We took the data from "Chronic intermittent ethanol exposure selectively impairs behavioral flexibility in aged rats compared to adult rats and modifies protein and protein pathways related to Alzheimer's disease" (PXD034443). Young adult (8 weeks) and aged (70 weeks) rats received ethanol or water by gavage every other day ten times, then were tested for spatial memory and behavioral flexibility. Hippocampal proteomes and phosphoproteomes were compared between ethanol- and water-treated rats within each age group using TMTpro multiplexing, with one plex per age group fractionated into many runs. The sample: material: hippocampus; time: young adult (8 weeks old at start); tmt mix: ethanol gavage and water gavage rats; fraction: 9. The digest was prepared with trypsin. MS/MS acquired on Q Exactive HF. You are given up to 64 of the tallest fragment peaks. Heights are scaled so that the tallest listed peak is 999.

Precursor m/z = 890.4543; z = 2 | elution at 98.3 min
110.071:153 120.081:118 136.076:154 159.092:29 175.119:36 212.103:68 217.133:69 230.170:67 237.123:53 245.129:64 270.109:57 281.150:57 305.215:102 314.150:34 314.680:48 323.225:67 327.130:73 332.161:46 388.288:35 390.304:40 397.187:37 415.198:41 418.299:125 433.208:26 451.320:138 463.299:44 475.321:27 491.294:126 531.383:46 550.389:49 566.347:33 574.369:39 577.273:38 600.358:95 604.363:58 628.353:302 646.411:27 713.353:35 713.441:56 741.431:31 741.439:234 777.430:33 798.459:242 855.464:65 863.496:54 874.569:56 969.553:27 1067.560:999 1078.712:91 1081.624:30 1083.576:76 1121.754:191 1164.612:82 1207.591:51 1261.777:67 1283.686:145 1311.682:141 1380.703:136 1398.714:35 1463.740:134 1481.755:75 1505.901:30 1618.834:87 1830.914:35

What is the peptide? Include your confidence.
{"(tmtpro)-WHLGPGDPFSTYV": 0.99}

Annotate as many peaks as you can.
- 110.071: imm. H
- 120.081: imm. F
- 136.076: imm. Y
- 159.092: imm. W
- 212.103: int(GPG)
- 217.133: int(PF-CO)
- 245.129: int(PF)
- 270.109: int(PGD)
- 281.150: y(2)
- 305.215: whole tag
- 314.150: int(PFS-H2O)
- 327.130: int(GPGD)
- 332.161: int(PFS)
- 433.208: int(PFST)
- 463.299: a(1)
- 491.294: b(1)
- 600.358: a(2)
- 628.353: b(2)
- 713.353: y(6)
- 713.441: a(3)
- 741.439: b(3)
- 798.459: b(4)
- 1067.560: b(7)
- 1164.612: b(8)
- 1283.686: a(9)
- 1311.682: b(9)
- 1380.703: b(10)-H2O
- 1398.714: b(10)
- 1481.755: b(11)-H2O